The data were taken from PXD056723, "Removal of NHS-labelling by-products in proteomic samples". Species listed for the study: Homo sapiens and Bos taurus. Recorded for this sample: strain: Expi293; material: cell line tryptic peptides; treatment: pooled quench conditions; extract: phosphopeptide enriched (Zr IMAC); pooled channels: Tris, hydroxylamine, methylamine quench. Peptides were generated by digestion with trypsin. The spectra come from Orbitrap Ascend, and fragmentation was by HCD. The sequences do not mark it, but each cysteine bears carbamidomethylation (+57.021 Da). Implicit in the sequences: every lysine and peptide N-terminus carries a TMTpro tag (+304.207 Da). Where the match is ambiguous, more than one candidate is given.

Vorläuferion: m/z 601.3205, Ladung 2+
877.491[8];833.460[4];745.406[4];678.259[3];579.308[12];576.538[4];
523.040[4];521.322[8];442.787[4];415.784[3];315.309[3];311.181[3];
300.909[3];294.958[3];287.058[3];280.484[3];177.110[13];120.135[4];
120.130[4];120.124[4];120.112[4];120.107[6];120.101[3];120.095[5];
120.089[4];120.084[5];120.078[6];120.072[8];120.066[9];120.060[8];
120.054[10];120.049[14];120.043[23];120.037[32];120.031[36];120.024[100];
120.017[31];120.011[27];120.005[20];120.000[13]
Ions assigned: {"b5": 833.460}
Best candidate: TPLCGGHR [about even]
Precursor neutral mass: 1200.626 Da